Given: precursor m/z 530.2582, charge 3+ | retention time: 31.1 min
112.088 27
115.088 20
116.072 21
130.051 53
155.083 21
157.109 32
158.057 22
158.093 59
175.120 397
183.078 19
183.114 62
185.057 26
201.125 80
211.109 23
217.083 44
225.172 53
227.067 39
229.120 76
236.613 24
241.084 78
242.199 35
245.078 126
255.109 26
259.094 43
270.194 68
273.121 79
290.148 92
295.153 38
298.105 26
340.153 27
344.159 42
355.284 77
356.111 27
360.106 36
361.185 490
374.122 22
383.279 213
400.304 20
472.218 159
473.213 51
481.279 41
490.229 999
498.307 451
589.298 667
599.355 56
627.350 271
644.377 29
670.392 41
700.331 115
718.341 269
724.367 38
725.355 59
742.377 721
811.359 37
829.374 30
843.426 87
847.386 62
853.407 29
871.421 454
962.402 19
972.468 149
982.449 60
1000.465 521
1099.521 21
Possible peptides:
* RIIDEDEEVEADR (99%)
Molecular formula: C64H105N19O28 | Calculated monoisotopic mass: 1587.7376 Da | Matched intensity: 92% | Backbone bonds with an ion: 11 of 12 | Taxon: Homo sapiens | Neutral mass: 1587.753 Da | Order not fixed by the main ion series: R1-I2
Ion assignments:
ion	m/z
Imm-R-NH3	112.088
y1-H2O+	157.109
y1-NH3+	158.093
y1+	175.120
int(ID-CO)	201.125
int(DE-CO)	217.083
int(DE-H2O)	227.067
int(ID)	229.120
y4-H2O++	236.613
int(EE-H2O)	241.084
a2+	242.199
int(DE)	245.078
int(EE)	259.094
b2+	270.194
y2-NH3+	273.121
y2+	290.148
y5++	295.153
y3-NH3+	344.159
a3+	355.284
int(EDE-H2O)	356.111
int(DED)	360.106
y3+	361.185
int(EDE)	374.122
b3+	383.279
y4-H2O+	472.218
b4-NH3+	481.279
y4+	490.229
b4+	498.307
y5+	589.298
a5+	599.355
b5+	627.350
y6-H2O+	700.331
y6+	718.341
b6-H2O+	724.367
b6-NH3+	725.355
b6+	742.377
y7-H2O+	829.374
a7+	843.426
y7+	847.386
b7-H2O+	853.407
b7+	871.421
a8+	972.468
b8-H2O+	982.449
b8+	1000.465

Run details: Material from Homo sapiens was analysed. MS/MS fragmentation: HCD.